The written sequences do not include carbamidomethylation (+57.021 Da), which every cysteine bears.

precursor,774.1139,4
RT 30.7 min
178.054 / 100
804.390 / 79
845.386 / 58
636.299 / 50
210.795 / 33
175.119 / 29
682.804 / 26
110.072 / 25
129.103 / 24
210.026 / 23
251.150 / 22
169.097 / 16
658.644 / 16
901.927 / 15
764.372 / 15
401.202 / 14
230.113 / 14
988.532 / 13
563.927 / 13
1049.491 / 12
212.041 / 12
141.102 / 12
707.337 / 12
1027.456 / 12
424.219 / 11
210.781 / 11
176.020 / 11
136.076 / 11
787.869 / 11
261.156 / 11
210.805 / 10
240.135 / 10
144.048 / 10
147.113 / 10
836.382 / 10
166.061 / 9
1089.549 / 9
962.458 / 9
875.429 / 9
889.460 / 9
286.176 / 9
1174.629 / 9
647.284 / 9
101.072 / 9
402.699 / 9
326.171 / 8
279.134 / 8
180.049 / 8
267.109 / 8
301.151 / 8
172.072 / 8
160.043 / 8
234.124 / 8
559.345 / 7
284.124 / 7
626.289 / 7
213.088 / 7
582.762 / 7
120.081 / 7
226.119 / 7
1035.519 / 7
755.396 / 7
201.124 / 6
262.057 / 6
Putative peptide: ERPQDTYHHEAPLDLNGASSAPAPDYNK (confidence 99%)
Modifications: none
Elemental formula: C133H197N39O47
Precursor mass error: +1.3 ppm
Stretches of unproven order: E1-D5, T6-H8, P12-L13, N16-G17, P24-D25
What each peak is: 147.113 y1 +K | 261.156 y2 +N | 424.219 y3 +Y | 636.299 y5 +PD | 707.337 y6 +A | 804.390 y7 +P | 402.699 y7^2+ | 875.429 y8 +A | 962.458 y9 +S | 1049.491 y10 +S | 626.289 b5 | 1027.456 b8 +TYH | 582.762 b9^2+ +H | 647.284 b10^2+ +E | 682.804 b11^2+ +A | 787.869 b13^2+ +PL | 845.386 b14^2+ +D | 563.927 b14^3+ | 901.927 b15^2+ +L | 658.644 b17^3+ +NG | 129.103 y1-H2O | 836.382 b14-H2O^2+ | 141.102 int. AP-CO | 169.097 int. AP | 172.072 int. NG | 213.088 int. PD | 226.119 int. PQ | 240.135 int. APA | 267.109 int. HE | 284.124 int. APD | 326.171 int. PLD | 101.072 immonium Q | 110.072 immonium H | 136.076 immonium Y

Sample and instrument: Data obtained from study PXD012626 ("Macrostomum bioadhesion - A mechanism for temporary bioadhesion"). The sample under study is from Macrostomum lignano. The protein sample was treated with trypsin for digestion. The instrument was Q Exactive, and the fragmentation method was HCD.